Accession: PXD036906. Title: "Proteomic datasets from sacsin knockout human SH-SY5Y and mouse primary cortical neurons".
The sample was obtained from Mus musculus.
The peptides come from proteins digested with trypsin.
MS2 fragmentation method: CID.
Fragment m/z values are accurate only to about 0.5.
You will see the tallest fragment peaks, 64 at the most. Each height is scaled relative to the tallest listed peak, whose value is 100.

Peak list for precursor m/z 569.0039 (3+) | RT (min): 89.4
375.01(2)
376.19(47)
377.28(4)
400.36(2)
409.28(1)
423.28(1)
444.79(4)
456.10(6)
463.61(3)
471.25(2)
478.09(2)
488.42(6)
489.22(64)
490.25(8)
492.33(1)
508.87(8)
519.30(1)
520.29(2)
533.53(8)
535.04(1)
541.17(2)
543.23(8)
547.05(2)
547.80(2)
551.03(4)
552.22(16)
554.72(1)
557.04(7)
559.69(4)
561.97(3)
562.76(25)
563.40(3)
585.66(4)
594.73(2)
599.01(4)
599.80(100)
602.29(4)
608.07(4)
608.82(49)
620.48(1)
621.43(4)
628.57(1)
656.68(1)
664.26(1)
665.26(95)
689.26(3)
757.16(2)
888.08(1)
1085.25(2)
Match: [TMT6plex]-AVVEEMQSLLK[TMT6plex] (prob. 0.99)
Elemental formula: C70[13C]8H135N15[15N]2O22S | Monoisotopic mass: 1703.9897 Da | Cleavages seen: 5 of 10 | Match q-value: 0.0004 | From protein: Transducin beta-like protein 2 (Tbl2, Q9R099)
Fragment matches:
599.80 b9-H2O++
665.26 b10++
489.22 y2+
608.82 b9++
376.19 y1+
562.76 parent-H2O+++
552.22 b8++
543.23 b8-H2O++
490.25 y2+ isotope
508.87 b7++
444.79 b6++
377.28 y1+ isotope
602.29 y3+
689.26 y4+
594.73 y8-H2O++